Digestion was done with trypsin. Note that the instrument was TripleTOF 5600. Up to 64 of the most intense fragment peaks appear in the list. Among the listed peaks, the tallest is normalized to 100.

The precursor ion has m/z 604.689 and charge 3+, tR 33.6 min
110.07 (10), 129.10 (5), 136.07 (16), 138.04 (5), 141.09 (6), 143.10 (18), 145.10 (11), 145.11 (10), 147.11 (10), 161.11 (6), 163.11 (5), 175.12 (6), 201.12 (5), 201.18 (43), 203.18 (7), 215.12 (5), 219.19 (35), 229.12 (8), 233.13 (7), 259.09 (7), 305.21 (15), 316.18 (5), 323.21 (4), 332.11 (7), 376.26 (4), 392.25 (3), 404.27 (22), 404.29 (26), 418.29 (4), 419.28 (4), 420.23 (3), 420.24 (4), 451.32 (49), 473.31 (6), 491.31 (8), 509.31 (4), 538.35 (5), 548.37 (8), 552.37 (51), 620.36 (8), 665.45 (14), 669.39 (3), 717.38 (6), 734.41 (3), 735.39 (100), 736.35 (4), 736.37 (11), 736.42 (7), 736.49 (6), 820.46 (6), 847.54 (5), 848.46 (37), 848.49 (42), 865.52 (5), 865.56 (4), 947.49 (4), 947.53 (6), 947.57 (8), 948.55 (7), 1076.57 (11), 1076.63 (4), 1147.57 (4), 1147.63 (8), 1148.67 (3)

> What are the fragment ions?
ion	m/z
y(1)	451.32
y(2)	552.37
y(3)	665.45
y(4)	736.49
y(5)	865.52
b(1)	404.29
b(2)	491.31
b(3)	620.36
b(4)	735.39
b(5)	848.46
b(6)	947.53
b(7)	1076.57
b(8)	1147.63
y(5)-NH3	848.49
y(6)-NH3	947.57
b(2)-H2O	473.31
b(4)-H2O	717.38
SED internal	332.11

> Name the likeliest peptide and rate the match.
[iTRAQ8plex]-VSEDLVEAITK[iTRAQ8plex] [secure]

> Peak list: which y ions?
y1, y2, y3, y4 and y5.